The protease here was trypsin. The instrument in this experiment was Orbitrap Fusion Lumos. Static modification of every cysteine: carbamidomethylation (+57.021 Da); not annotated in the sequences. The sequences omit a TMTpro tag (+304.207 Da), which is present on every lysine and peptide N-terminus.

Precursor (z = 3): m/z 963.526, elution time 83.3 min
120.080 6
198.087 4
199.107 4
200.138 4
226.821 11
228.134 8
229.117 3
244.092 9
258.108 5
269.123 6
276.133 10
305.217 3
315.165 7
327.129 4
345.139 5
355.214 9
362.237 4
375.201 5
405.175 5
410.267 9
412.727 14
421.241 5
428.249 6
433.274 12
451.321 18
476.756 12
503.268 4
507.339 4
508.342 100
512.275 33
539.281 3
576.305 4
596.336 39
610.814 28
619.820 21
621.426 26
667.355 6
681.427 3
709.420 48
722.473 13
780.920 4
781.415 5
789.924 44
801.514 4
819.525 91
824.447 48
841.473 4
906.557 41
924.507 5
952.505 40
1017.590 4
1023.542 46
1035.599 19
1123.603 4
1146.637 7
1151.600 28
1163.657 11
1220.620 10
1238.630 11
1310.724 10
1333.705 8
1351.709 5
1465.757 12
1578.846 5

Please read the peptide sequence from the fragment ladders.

Precursor record: m/z 963.526 | charge 3+ | neutral mass 2887.556 Da.

The y ladder begins at 19.018 (water plus a proton) and is read from the C-terminus:
y1 451.321: +432.303 = K(+304.21)
y2 508.342: +57.021 = G
y3 621.426: +113.084 = L/I
y4 722.473: +101.047 = T
y5 819.525: +97.052 = P
y6 906.557: +87.032 = S
y7 1035.599: +129.042 = E
y8 1163.657: +128.058 = Q
y9 1310.724: +147.067 = F
What remains between the final y ion and the whole peptide (MH+)? 1577.84 = an unread stretch

b series, read from the N-terminus, beginning at a proton (1.007):
b1 362.237: +361.230 = G with the terminal +304.21
b2 433.274: +71.037 = A
b3 596.336: +163.062 = Y
b4 709.420: +113.084 = L/I
b5 824.447: +115.027 = D
b6 952.505: +128.058 = Q
b7 1023.542: +71.037 = A
b8 1151.600: +128.058 = Q
b9 1238.630: +87.030 = S
b10 1351.709: +113.079 = L/I
b11 1465.757: +114.048 = N
b12 1578.846: +113.089 = L/I

Calculated mass 2887.558 Da; matched peptide GAYIDQAQSLNLFQESPTIGK. These steps cannot tell L from I.

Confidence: 0.99
Ions assigned:
y(1): 451.321
y(2): 508.342
y(3): 621.426
y(4): 722.473
y(5): 819.525
y(5) 2+: 410.267
y(6): 906.557
y(7): 1035.599
y(8): 1163.657
y(9): 1310.724
b(1): 362.237
b(2): 433.274
b(3): 596.336
b(4): 709.420
b(5): 824.447
b(6): 952.505
b(7): 1023.542
b(8): 1151.600
b(9): 1238.630
b(10): 1351.709
b(11): 1465.757
b(12): 1578.846
y(5)-H2O: 801.514
y(7)-H2O: 1017.590
y(8)-NH3: 1146.637
y(14)-H2O 2+: 924.507
b(9)-H2O: 1220.620
b(10)-H2O: 1333.705
a(4): 681.427
a(8): 1123.603
internal-PT: 199.107
internal-LN-CO: 200.138
internal-LN: 228.134
internal-ID: 229.117
internal-DQ: 244.092
internal-QE: 258.108
internal-FQ: 276.133
internal-SLN: 315.165
internal-QES-H2O: 327.129
internal-QES: 345.139
internal-NLF: 375.201
internal-FQE: 405.175
internal-SLNL: 428.249
imm F: 120.080
cleaved tag: 305.217